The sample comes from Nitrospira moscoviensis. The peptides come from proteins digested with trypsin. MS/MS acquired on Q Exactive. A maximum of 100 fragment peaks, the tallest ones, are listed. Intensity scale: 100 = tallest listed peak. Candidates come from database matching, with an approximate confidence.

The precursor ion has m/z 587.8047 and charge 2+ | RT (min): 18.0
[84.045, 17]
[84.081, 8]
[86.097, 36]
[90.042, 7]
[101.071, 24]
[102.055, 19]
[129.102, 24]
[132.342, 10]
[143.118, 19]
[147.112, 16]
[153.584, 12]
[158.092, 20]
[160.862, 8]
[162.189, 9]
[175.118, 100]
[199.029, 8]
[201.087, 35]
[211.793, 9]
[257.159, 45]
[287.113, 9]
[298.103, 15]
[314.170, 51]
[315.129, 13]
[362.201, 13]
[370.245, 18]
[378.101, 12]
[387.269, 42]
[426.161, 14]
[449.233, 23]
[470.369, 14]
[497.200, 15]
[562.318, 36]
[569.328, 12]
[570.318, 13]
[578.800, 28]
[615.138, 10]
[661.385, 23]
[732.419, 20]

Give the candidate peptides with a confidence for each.
QGEQAVLSSGAK (almost certain, 99%)

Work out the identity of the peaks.
imm. E-H2O: 84.045
imm. K-NH3: 84.081
imm. L/I: 86.097
a1+: 101.071
imm. E: 102.055
y1-H2O+: 129.102
y1+: 147.112
a2+: 158.092
y3-H2O+: 257.159
b3-NH3+: 298.103
b3+: 315.129
y4+: 362.201
b4-NH3+: 426.161
y5+: 449.233
b5-NH3+: 497.200
y6+: 562.318
parent-H2O++: 578.800
y7+: 661.385
y8+: 732.419